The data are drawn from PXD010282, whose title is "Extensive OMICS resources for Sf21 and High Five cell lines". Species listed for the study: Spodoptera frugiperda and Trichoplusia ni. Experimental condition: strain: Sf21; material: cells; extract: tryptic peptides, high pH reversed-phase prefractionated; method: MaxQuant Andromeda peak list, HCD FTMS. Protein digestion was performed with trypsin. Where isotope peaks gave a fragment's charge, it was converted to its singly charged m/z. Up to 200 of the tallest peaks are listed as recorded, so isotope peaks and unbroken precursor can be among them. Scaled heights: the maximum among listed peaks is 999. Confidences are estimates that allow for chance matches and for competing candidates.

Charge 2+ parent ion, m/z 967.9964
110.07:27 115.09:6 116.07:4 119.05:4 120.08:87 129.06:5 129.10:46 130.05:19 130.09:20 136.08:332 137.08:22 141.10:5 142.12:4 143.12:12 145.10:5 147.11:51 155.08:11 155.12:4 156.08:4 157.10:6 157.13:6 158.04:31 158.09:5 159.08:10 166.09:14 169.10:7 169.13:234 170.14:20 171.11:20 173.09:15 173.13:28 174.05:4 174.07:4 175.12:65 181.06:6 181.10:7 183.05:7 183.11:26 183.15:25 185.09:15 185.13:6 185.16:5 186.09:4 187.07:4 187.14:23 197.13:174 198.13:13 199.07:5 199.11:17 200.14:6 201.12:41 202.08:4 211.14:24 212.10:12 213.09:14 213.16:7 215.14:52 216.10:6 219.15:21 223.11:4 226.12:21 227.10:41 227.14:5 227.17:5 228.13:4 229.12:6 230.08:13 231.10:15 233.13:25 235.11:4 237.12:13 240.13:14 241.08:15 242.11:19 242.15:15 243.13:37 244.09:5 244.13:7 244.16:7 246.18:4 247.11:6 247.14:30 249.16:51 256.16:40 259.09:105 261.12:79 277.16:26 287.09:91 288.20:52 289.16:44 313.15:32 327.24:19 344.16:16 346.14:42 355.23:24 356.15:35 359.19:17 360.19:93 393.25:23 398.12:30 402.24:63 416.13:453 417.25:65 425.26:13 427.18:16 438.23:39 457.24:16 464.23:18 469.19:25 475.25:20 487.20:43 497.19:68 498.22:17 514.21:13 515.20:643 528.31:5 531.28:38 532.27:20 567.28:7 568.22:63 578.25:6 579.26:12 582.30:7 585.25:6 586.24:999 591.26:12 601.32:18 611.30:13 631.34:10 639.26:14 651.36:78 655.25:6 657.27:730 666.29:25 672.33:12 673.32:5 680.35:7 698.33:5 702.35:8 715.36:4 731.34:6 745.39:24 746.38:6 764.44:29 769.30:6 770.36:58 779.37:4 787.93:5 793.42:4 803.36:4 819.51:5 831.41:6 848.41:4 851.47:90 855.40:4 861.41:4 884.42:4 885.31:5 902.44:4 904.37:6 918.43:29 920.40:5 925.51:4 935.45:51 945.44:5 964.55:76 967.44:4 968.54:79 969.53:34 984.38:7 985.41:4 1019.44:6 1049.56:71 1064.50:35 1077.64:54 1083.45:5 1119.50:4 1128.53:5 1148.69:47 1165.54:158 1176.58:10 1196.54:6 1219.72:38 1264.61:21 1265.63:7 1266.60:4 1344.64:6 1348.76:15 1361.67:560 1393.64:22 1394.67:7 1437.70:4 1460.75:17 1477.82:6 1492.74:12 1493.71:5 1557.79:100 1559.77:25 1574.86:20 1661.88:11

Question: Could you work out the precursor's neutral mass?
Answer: 1933.978 Da; that is (m/z − 1.00728) times 2.

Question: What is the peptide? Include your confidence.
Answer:
- LTYPVPVTEW[Trp->Kynurenin]NVDELR (prob. 90%)

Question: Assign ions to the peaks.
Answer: 175.12 -> y1, 288.20 -> y2, 417.25 -> y3, 532.27 -> y4, 631.34 -> y5, 745.39 -> y6, 935.45 -> y7, 1064.50 -> y8, 1165.54 -> y9, 1264.61 -> y10, 1361.67 -> y11, 1557.79 -> y13, 215.14 -> b2, 475.25 -> b4, 158.09 -> y1-NH3, 918.43 -> y7-NH3, 1344.64 -> y11-NH3, 672.33 -> y11-H2O++, 902.44 -> y15-H2O++, 197.13 -> b2-H2O, 360.19 -> b3-H2O, 457.24 -> b4-H2O, 187.14 -> a2, 393.25 -> PVPV internal, 731.34 -> PVTEW[Trp->Kynurenin]N internal, 136.08 -> imm Y, 137.08 -> imm Y isotope, 198.13 -> b2-H2O isotope